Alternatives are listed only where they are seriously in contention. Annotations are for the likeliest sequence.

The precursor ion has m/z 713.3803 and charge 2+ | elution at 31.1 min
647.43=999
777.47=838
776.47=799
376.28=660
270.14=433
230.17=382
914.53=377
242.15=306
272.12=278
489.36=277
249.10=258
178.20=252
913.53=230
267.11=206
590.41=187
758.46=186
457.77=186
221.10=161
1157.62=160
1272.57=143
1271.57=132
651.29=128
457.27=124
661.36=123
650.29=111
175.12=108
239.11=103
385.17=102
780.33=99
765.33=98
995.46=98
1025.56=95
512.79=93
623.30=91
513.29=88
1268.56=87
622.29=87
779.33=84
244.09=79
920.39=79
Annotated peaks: y1 +K(tmt) at 376.28, y2 +I at 489.36, y3 +T at 590.41, y4 +G at 647.43, y5 +E at 776.47, y6 +H at 913.53, y6++ at 457.27, b3 +(ac)-AGV at 270.14, b4 +D at 385.17, b6 +QH at 650.29, b7 +E at 779.33, y5-H2O at 758.46, a3 at 242.15, a6 at 622.29, int. HE-CO at 239.11, int. DQ at 244.09, int. HE-H2O at 249.10, int. HE at 267.11, int. GVD at 272.12, whole tag at 230.17
Leading candidate: (ac)-AGVDQHEGTIK(tmt) (almost certain)
Modifications: acetylation on the N-terminus and a TMT 6/10/11-plex tag on K11
Formula: C58[13C]4H101N16[15N]O21
Calculated monoisotopic mass: 1424.7462 Da
Error: -0.1 ppm
Explained intensity: 63%
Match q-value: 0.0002
From protein: Putative protein-lysine deacylase ABHD14B (Abhd14b, E9QN99)

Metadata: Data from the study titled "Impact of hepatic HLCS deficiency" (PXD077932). Sample: Mus musculus. Recorded for this sample: run type: fraction series; material: liver; genotype: Hlcs floxed; time: 24 h fasted; tmt mix: eGFP-injected control and iCre-injected Hlcs liver knockout; fraction: 4. Protein digestion was performed with trypsin. These are HCD spectra acquired on Orbitrap Fusion Lumos.